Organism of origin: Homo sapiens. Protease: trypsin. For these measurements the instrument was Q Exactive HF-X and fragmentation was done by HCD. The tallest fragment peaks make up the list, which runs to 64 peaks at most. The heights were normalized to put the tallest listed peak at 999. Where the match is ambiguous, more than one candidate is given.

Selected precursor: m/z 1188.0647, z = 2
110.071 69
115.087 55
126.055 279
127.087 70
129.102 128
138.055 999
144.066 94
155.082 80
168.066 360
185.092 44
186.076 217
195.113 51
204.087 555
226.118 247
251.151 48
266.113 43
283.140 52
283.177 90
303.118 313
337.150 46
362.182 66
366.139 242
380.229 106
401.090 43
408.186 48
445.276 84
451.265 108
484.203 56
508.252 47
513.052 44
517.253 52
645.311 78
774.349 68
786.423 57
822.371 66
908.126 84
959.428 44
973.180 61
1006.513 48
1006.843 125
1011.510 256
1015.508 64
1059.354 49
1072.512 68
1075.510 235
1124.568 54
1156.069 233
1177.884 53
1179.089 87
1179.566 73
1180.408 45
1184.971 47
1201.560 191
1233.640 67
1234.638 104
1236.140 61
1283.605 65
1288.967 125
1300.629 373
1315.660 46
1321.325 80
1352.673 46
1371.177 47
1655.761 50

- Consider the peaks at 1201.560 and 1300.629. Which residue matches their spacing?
  Delta = 99.069; match: valine (V) (residue mass 99.068).

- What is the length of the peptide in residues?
  Peptide length = 20 residues.

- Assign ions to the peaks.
  b11 (1300.63), y9-CH4SO (1011.51), y9 (1075.51), p-CH4SO^2 (1156.07), b10 (1201.56), y1-H2O (129.10), y4 (445.28), b5 (645.31), p-NH3^2 (1179.57), Imm-H (110.07), b9 (1072.51), b6 (774.35), b3-H2O (362.18), b11-NH3 (1283.61), b4 (517.25), b14 (1655.76), b2 (251.15), b8 (959.43)

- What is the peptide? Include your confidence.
  HLEHQEGQLEVPEEQM(+15.99)GQLK (confidence 90%)

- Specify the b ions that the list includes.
  b2, b4, b5, b6, b8, b9, b10, b11 and b14.

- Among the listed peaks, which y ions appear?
  y4 and y9.

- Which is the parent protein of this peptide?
  Involucrin (IVL, P07476), residues 265 to 284.

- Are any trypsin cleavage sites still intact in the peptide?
  Missed cleavages: none.